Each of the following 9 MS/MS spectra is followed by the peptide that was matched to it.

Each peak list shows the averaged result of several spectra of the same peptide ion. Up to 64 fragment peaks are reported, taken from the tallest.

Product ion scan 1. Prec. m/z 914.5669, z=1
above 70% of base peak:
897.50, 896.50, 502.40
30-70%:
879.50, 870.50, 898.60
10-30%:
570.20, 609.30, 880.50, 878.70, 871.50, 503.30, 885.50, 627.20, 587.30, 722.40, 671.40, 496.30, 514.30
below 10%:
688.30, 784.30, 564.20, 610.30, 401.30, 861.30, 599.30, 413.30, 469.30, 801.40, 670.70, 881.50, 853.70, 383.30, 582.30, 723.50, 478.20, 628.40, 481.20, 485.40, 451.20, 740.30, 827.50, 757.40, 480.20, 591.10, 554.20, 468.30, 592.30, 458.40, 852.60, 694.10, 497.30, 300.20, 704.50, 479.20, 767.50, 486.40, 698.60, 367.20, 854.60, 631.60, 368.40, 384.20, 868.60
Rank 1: LLGETLLR
P(correct): 98%
Lower-ranked matches: none found
Modified residues: none
Monoisotopic mass: 913.5597 Da
Taxon: Escherichia coli
Fragment ions:
| m/z | ion |
|---|---|
| 897.50 | precursor-17 |
| 896.50 | precursor-18 |
| 502.40 | y4 |
| 609.30 | b6-18 |
| 503.30 | y4+i |
| 627.20 | b6 |
| 722.40 | b7-18 |
| 671.40 | y6-17 |
| 496.30 | b5-18 |
| 514.30 | b5 |
| 688.30 | y6 |
| 610.30 | b6-18+i |
| 723.50 | b7-18+i |
| 497.30 | b5-18+i |

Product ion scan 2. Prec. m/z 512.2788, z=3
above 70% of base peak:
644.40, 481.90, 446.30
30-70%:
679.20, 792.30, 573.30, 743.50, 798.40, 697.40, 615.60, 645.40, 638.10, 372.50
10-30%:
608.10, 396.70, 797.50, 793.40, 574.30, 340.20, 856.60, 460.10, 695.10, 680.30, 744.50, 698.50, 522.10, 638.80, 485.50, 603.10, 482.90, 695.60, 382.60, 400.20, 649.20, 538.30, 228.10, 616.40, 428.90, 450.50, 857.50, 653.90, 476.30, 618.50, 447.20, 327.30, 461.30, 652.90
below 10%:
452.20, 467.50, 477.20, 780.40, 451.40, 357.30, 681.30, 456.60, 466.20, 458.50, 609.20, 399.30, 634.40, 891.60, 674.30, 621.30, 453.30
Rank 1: M[Oxidation]ELM[Oxidation]AAIVALEALK
P(correct): 90%
Lower-ranked matches: none found
Modified residues: oxidation on M1 and oxidation on M4
Monoisotopic mass: 1533.8146 Da
Taxon: Escherichia coli
Fragment ions:
| m/z | ion |
|---|---|
| 644.40 | y6 |
| 481.90 | b9^2 |
| 446.30 | b8^2 |
| 679.20 | b6 |
| 792.30 | b7 |
| 573.30 | y5 |
| 743.50 | y7 |
| 645.40 | y6+i |
| 638.10 | b12^2 |
| 372.50 | y7^2 |
| 608.10 | b5 |
| 396.70 | b7^2 |
| 793.40 | b7+i |
| 574.30 | y5+i |
| 856.60 | y8 |
| 460.10 | y4 |
| 695.10 | b13^2 |
| 680.30 | b6+i |
| 744.50 | y7+i |
| 538.30 | b10^2 |
| 428.90 | y8^2 |
| 857.50 | y8+i |
| 609.20 | b5+i |
| 891.60 | b8 |

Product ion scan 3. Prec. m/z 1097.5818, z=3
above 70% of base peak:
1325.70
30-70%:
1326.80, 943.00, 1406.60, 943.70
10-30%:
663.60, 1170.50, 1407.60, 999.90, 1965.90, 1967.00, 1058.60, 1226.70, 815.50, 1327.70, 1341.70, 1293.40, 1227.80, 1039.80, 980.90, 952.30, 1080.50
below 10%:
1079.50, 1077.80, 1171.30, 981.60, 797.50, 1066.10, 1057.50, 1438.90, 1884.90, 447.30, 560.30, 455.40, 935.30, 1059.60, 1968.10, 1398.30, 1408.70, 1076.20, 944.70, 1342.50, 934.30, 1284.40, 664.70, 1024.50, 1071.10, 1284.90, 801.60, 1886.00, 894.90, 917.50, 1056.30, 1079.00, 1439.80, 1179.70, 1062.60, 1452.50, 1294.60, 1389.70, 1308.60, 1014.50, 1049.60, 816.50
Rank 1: GYEFINDIKGGVIPGEYIPAVDKGIQEQLK
P(correct): 99%
Lower-ranked matches: none found
Modified residues: none
Monoisotopic mass: 3289.7234 Da
Taxon: Escherichia coli
Fragment ions:
| m/z | ion |
|---|---|
| 1325.70 | y12 |
| 1326.80 | y12+i |
| 943.00 | y17^2 |
| 1406.60 | b13 |
| 943.70 | y8 |
| 663.60 | y12^2 |
| 1170.50 | y22^2 |
| 1407.60 | b13+i |
| 999.90 | y18^2 |
| 1965.90 | b18 |
| 1967.00 | b18+i |
| 1058.60 | y9 |
| 1226.70 | y23^2 |
| 815.50 | y7 |
| 1341.70 | y25^2 |
| 1293.40 | b12 |
| 952.30 | b8 |
| 1080.50 | b9 |
| 1077.80 | y20^2 |
| 981.60 | y27^3 |
| 797.50 | y7-18 |
| 1438.90 | y13 |
| 1884.90 | y17 |
| 935.30 | b8-17 |
| 1059.60 | y9+i |
| 944.70 | y8+i |
| 1284.40 | y24^2 |
| 1024.50 | y28^3 |
| 801.60 | y14^2 |
| 1886.00 | y17+i |
| 1439.80 | y13+i |
| 1062.60 | b9-18 |
| 1452.50 | b27^2 |
| 1294.60 | b12+i |
| 1389.70 | b13-17 |
| 1308.60 | y12-17 |
| 816.50 | y7+i |

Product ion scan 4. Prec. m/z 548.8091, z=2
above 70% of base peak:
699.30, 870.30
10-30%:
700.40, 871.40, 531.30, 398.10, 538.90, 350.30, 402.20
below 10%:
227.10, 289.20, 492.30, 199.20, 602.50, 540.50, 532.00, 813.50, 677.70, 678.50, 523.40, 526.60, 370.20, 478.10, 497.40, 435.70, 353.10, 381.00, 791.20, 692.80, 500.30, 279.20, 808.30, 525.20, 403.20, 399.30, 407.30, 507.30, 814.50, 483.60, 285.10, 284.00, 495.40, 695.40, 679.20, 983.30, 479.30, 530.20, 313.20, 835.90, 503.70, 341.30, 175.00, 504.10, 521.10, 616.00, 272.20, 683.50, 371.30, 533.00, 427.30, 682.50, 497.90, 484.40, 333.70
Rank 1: LLGNPAEINR
P(correct): 99%
Lower-ranked matches: none found
Modified residues: none
Monoisotopic mass: 1095.6037 Da
Taxon: Escherichia coli
Fragment ions:
| m/z | ion |
|---|---|
| 699.30 | y6 |
| 870.30 | y8 |
| 700.40 | y6+i |
| 871.40 | y8+i |
| 531.30 | y4 |
| 398.10 | b4 |
| 350.30 | y6^2 |
| 402.20 | y3 |
| 227.10 | b2 |
| 289.20 | y2 |
| 492.30 | y9^2 |
| 199.20 | a2 |
| 813.50 | y7 |
| 370.20 | a4 |
| 478.10 | b5-17 |
| 435.70 | y8^2 |
| 808.30 | b8 |
| 403.20 | y3+i |
| 399.30 | b4+i |
| 407.30 | y7^2 |
| 814.50 | y7+i |
| 284.00 | b3 |

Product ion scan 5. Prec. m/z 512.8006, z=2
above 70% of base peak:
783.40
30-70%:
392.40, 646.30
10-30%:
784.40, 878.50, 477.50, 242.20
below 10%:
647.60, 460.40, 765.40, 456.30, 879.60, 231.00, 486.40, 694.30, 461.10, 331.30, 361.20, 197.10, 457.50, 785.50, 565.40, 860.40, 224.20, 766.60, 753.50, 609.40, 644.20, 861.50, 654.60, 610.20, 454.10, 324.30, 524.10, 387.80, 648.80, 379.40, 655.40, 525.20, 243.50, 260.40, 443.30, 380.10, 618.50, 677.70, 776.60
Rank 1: LKHWEAIK
P(correct): 99%
Lower-ranked matches: none found
Modified residues: none
Monoisotopic mass: 1023.5866 Da
Taxon: Escherichia coli
Fragment ions:
| m/z | ion |
|---|---|
| 783.40 | y6 |
| 392.40 | y6^2 |
| 646.30 | y5 |
| 784.40 | y6+i |
| 878.50 | b7 |
| 242.20 | b2 |
| 460.40 | y4 |
| 765.40 | b6 |
| 456.30 | y7^2 |
| 879.60 | b7+i |
| 694.30 | b5 |
| 331.30 | y3 |
| 361.20 | b3-18 |
| 565.40 | b4 |
| 860.40 | b7-18 |
| 224.20 | b2-18 |
| 766.60 | b6+i |

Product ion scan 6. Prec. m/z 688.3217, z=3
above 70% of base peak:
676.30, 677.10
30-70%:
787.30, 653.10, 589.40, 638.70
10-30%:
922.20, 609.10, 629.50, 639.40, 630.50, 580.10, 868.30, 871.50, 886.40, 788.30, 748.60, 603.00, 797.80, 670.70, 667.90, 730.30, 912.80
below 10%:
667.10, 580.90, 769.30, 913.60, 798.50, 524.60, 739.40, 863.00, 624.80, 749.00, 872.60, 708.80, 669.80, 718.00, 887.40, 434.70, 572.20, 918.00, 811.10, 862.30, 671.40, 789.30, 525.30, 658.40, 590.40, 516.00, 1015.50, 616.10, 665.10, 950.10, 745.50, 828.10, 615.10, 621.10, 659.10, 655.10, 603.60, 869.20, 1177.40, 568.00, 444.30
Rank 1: GYTFVSHQQEVGTGYFDK
P(correct): 99%
Lower-ranked matches: none found
Modified residues: none
Monoisotopic mass: 2061.9432 Da
Taxon: Escherichia coli
Fragment ions:
| m/z | ion |
|---|---|
| 787.30 | y7 |
| 589.40 | b10^2 |
| 638.70 | b11^2 |
| 922.20 | y16^2 |
| 868.30 | y8-18 |
| 871.50 | y15^2 |
| 886.40 | y8 |
| 788.30 | y7+i |
| 748.60 | y13^2 |
| 797.80 | y14^2 |
| 730.30 | y6 |
| 667.10 | b12^2 |
| 769.30 | y7-18 |
| 524.60 | b9^2 |
| 739.40 | y13-18^2 |
| 718.00 | b13^2 |
| 887.40 | y8+i |
| 1015.50 | y9 |
| 828.10 | b15^2 |
| 869.20 | y8-18+i |
| 1177.40 | b10 |

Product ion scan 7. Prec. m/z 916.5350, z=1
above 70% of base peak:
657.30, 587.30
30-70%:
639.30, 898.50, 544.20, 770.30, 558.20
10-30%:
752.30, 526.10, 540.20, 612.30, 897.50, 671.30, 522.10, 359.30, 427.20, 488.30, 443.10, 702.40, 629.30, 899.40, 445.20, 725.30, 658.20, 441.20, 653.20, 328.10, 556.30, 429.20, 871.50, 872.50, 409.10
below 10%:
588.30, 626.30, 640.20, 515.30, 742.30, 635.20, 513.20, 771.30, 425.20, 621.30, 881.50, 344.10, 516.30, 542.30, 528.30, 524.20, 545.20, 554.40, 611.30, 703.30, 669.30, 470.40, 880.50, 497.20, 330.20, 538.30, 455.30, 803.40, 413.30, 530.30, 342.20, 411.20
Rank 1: ITDVEVLK
P(correct): 99%
Lower-ranked matches: none found
Modified residues: none
Monoisotopic mass: 915.5277 Da
Taxon: Escherichia coli
Fragment ions:
| m/z | ion |
|---|---|
| 657.30 | b6 |
| 587.30 | y5 |
| 639.30 | b6-18 |
| 898.50 | precursor-18 |
| 770.30 | b7 |
| 558.20 | b5 |
| 752.30 | b7-18 |
| 540.20 | b5-18 |
| 359.30 | y3 |
| 488.30 | y4 |
| 702.40 | y6 |
| 629.30 | a6 |
| 658.20 | b6+i |
| 429.20 | b4 |
| 588.30 | y5+i |
| 640.20 | b6-18+i |
| 742.30 | a7 |
| 771.30 | b7+i |
| 703.30 | y6+i |
| 411.20 | b4-18 |

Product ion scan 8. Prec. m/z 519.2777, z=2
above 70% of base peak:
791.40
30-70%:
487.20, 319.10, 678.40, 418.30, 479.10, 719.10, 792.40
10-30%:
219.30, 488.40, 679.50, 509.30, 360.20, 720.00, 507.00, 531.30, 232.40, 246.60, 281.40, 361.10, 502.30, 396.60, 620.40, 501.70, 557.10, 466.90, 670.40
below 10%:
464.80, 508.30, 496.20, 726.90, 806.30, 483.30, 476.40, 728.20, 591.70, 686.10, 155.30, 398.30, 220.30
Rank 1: M[Oxidation]VLM[Oxidation]IVSGR
P(correct): 99%
Lower-ranked matches: none found
Modified residues: oxidation on M1 and oxidation on M4
Monoisotopic mass: 1036.5409 Da
Taxon: Escherichia coli
Fragment ions:
| m/z | ion |
|---|---|
| 791.40 | y7 |
| 319.10 | y3 |
| 678.40 | y6 |
| 418.30 | y4 |
| 792.40 | y7+i |
| 219.30 | a2 |
| 679.50 | y6+i |
| 360.20 | b3 |
| 531.30 | y5 |
| 620.40 | b5 |
| 806.30 | b7 |

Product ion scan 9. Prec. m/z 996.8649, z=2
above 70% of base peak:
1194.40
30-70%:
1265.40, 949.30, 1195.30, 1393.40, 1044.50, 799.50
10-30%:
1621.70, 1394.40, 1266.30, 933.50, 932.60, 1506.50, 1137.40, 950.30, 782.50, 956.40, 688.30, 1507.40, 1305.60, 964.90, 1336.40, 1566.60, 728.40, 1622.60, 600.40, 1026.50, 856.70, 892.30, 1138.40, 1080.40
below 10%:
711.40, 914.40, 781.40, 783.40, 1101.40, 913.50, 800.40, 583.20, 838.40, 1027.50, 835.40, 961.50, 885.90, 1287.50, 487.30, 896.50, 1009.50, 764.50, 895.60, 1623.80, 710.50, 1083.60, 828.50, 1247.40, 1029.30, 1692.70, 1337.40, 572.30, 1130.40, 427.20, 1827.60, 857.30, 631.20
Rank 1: NDAADLGAAGGMGGM[Oxidation]GGM[Oxidation]GGM[Oxidation]M[Oxidation]
P(correct): 99%
Lower-ranked matches: none found
Modified residues: oxidation on M15, oxidation on M18, oxidation on M21 and oxidation on M22
Monoisotopic mass: 1991.7152 Da
Taxon: Escherichia coli
Fragment ions:
| m/z | ion |
|---|---|
| 1194.40 | y13 |
| 1265.40 | y14 |
| 949.30 | y10 |
| 1195.30 | y13+i |
| 1393.40 | y16 |
| 1044.50 | b12 |
| 799.50 | b9 |
| 1621.70 | y18 |
| 1394.40 | y16+i |
| 1266.30 | y14+i |
| 1506.50 | y17 |
| 1137.40 | y12 |
| 950.30 | y10+i |
| 782.50 | b9-17 |
| 688.30 | y7 |
| 1507.40 | y17+i |
| 1305.60 | b15 |
| 1336.40 | y15 |
| 1566.60 | b18 |
| 728.40 | b8 |
| 1622.60 | y18+i |
| 600.40 | b6 |
| 1026.50 | b12-18 |
| 892.30 | y9 |
| 1138.40 | y12+i |
| 1080.40 | y11 |
| 711.40 | b8-17 |
| 781.40 | b9-18 |
| 783.40 | b9-17+i |
| 1101.40 | b13 |
| 913.50 | b11 |
| 800.40 | b9+i |
| 583.20 | b6-17 |
| 838.40 | b10-18 |
| 835.40 | y8 |
| 1287.50 | b15-18 |
| 487.30 | b5 |
| 896.50 | b11-17 |
| 1083.60 | b13-18 |
| 828.50 | a10 |
| 1247.40 | y14-18 |
| 1692.70 | y19 |
| 1337.40 | y15+i |
| 572.30 | a6 |
| 427.20 | y4 |
| 1827.60 | b21 |
| 631.20 | y6 |

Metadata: The biological source of the sample is Escherichia coli. The fragmentation method was CID. Fragment masses are of low resolution, good to about 0.5 m/z.